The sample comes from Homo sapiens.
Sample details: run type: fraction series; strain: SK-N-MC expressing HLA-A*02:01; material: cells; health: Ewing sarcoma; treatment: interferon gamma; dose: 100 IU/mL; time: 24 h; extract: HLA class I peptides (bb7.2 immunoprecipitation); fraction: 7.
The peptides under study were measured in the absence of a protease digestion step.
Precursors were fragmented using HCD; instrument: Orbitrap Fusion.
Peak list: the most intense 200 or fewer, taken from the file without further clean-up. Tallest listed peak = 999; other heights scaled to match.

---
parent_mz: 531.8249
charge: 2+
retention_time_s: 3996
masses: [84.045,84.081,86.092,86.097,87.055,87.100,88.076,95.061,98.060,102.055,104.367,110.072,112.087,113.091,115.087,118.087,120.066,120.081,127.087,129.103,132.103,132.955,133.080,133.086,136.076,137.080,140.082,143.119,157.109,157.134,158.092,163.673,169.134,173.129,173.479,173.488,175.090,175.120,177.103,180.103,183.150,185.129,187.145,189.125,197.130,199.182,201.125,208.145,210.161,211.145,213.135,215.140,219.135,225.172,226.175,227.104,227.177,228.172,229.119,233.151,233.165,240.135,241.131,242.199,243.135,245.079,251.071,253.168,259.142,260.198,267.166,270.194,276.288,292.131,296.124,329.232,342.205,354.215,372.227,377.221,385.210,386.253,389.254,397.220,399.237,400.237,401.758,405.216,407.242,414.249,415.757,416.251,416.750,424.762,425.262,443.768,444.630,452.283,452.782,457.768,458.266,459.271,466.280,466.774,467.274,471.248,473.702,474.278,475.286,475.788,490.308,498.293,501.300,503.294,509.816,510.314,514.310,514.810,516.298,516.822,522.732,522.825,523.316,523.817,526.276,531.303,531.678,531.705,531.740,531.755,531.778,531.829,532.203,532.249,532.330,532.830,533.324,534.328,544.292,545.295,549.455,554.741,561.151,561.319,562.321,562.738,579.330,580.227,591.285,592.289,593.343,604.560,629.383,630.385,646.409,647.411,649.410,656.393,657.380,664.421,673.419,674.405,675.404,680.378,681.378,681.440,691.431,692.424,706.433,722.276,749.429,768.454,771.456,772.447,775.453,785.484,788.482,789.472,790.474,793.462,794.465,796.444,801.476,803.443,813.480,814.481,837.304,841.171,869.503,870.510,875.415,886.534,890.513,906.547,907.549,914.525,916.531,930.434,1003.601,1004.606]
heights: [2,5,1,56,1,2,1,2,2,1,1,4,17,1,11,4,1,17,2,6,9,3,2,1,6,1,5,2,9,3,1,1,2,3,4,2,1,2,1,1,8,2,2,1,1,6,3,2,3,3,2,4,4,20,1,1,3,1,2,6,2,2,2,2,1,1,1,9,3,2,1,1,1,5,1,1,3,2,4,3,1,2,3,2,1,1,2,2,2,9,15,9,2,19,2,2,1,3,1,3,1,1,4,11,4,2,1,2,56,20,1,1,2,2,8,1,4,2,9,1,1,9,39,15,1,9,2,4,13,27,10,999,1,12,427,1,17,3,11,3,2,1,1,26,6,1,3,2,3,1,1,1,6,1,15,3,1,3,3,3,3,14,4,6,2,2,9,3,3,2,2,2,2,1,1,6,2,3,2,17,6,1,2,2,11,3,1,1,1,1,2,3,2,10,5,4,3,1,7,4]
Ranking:
- RLSGFLRTL (high)
Modified residues: none | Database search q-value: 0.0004 | From protein: Ribosomal oxygenase 2 (RIOX2, Q8IUF8) | Position in protein: 307-315
Identified fragments: 86.097 Imm-L/I | 87.100 Imm-L/I isotope | 112.087 Imm-R-17 | 113.091 Imm-R-17 isotope | 120.081 Imm-F | 132.103 y1 | 173.129 internal-LS-28 | 201.125 internal-LS | 215.140 y2-18 | 233.151 y2 | 242.199 a2 | 253.168 b2-17 | 270.194 b2 | 292.131 internal-SGF | 329.232 a3 | 372.227 y3-17 | 386.253 a4 | 389.254 y3 | 397.220 b4-17 | 405.216 internal-LSGF | 407.242 b7-17(2+) | 414.249 b4 | 415.757 b7(2+) | 457.768 b8-17(2+) | 458.266 b8-17(2+) isotope | 466.280 b8(2+) | 522.825 p-18(2+) | 523.316 p-17(2+) | 523.817 p-17(2+) isotope | 531.829 p(2+) | 532.330 p(2+) isotope | 532.830 p(2+) 2nd isotope | 533.324 a5 | 534.328 a5 isotope | 544.292 b5-17 | 545.295 b5-17 isotope | 561.319 b5 | 562.321 b5 isotope | 646.409 a6 | 647.411 a6 isotope | 649.410 y5 | 656.393 b6-18 | 657.380 b6-17 | 674.405 b6 | 675.404 b6 isotope | 706.433 y6 | 775.453 y7-18 | 793.462 y7 | 794.465 y7 isotope | 813.480 b7-17 | 814.481 b7-17 isotope | 906.547 y8 | 907.549 y8 isotope | 914.525 b8-17
Probable second peptide in the scan: LLDEPTNM[Oxidation]L (2+), giving 227.177 b2 | 342.205 b3 | 471.248 b4 | 591.285 y5 | 930.434 b8